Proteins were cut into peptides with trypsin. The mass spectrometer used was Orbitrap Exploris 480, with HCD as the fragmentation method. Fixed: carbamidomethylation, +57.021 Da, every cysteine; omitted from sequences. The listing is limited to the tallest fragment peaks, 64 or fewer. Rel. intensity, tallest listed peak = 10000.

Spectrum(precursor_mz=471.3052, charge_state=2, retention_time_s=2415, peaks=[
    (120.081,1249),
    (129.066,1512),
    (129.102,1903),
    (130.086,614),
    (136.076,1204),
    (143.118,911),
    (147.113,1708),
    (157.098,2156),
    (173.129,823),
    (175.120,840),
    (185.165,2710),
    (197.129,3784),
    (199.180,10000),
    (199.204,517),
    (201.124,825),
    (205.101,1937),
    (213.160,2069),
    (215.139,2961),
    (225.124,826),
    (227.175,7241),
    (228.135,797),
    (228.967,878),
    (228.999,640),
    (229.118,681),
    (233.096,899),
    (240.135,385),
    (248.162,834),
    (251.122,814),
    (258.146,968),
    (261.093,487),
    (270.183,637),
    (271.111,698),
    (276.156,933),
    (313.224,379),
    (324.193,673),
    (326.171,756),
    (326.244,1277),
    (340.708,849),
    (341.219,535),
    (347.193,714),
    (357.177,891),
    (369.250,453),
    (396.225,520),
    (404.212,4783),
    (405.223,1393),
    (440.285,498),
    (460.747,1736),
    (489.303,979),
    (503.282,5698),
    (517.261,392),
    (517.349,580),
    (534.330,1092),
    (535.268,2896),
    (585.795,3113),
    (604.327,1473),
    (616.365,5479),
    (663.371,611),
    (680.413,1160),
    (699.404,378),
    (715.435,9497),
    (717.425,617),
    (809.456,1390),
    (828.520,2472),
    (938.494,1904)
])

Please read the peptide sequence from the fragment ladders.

The precursor ion (m/z 471.3052, charge 2+) has a neutral mass of 940.596 Da.

Starting from water plus a proton (19.018), the y series reads from the C-terminus:
y1 147.113: +128.095 = K
y2 276.156: +129.043 = E
y3 347.193: +71.037 = A
y4 404.212: +57.019 = G
y5 503.282: +99.070 = V
y6 616.365: +113.083 = L/I
y7 715.435: +99.070 = V
y8 828.520: +113.085 = L/I
Spacing between the final y ion and MH+: 113.08 = L/I

From a start of one proton (1.007), the b ions read from the N-terminal end:
b2 227.175: +226.168 = tentatively L/I + L/I
b3 326.244: +99.069 = V

The spectrum matches ILVIVGAEK, whose calculated mass is 940.596 Da. Telling L from I takes more than these masses.

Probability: 99%
Annotated peaks: 129.066: int(GA) | 129.102: y1-H2O+ | 130.086: y1-NH3+ | 147.113: y1+ | 157.098: int(VG) | 185.165: int(LV-CO) | 199.180: a2+ | 213.160: int(LV) | 227.175: b2+ | 228.135: int(VGA) | 258.146: y2-H2O+ | 270.183: int(IVG) | 276.156: y2+ | 326.244: b3+ | 341.219: int(IVGA) | 347.193: y3+ | 357.177: int(VGAE) | 369.250: int(VIVG) | 404.212: y4+ | 503.282: y5+ | 616.365: y6+ | 715.435: y7+ | 828.520: y8+